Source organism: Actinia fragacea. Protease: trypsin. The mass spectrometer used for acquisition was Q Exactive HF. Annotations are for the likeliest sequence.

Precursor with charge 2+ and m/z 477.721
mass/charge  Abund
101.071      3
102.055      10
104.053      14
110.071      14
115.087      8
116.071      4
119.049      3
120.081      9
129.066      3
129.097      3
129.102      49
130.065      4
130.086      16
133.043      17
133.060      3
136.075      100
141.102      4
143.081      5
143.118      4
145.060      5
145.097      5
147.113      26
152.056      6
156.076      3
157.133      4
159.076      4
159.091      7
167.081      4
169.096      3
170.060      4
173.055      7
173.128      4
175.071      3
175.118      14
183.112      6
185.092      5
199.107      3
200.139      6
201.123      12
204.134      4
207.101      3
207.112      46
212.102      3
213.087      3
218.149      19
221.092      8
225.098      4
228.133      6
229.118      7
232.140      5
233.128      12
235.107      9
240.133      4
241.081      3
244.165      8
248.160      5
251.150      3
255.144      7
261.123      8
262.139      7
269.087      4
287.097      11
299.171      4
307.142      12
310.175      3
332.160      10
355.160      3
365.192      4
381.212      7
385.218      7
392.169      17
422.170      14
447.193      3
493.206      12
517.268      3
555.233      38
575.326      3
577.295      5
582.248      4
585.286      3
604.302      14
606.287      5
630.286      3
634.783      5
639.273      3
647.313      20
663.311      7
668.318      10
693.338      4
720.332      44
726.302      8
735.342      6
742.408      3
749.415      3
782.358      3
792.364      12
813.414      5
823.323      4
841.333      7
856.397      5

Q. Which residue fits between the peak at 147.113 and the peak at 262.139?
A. The peaks are 115.026 apart, matching aspartate (D) with residue mass 115.027.

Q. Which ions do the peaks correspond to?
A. 136.08 imm. Y; 129.10 y1-18; 207.11 a2; 720.33 y7; 147.11 y1; 133.04 imm. C(cam); 130.09 y1-17; 422.17 y3; 493.21 y4; 332.16 y6(2+); 235.11 b2; 663.31 y6; 262.14 y2; 228.13 internal GGL; 606.29 y5; 299.17 internal GGLA

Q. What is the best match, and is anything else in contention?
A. AYGGLAC(+57.02)DK, almost certain

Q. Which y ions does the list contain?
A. y1, y2, y3, y4, y5, y6 and y7.

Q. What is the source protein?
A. Uncharacterized protein LOC116298900 (LOC116298900, A0A6P8I7V3, Actinia tenebrosa), residues 181 to 189.